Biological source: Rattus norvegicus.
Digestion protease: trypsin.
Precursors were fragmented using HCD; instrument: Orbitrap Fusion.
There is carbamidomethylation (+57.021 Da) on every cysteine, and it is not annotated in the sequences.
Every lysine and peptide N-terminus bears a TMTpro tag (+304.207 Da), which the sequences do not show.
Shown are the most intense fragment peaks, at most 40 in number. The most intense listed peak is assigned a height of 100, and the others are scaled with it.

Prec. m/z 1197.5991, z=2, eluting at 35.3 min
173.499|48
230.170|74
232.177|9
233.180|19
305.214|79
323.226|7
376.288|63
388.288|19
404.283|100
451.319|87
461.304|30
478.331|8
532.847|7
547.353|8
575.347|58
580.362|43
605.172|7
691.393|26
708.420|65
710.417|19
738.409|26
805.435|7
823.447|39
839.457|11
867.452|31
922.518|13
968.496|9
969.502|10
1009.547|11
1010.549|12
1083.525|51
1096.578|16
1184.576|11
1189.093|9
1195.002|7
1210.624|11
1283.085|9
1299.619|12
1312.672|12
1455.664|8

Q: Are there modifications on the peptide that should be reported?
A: None to report.

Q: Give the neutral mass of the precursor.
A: 2393.184 Da. Working: subtract the proton mass 1.00728 from the m/z, then multiply by 2.

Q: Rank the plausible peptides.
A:
1. VGNYETDTNSSVDQEK [0.99]

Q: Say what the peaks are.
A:
whole tag	305.214
a1	376.288
b1	404.283
y1	451.319
b2	461.304
a3	547.353
b3	575.347
y2	580.362
y3-17	691.393
y3	708.420
a4	710.417
b4	738.409
y4-18	805.435
y4	823.447
a5	839.457
b5	867.452
y5	922.518
b6	968.496
b6 isotope	969.502
y6	1009.547
y6 isotope	1010.549
b7	1083.525
y7	1096.578
b8	1184.576
p-17^2+	1189.093
y8	1210.624
b11-17	1455.664

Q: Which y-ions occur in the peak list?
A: y1, y2, y3, y4, y5, y6, y7 and y8.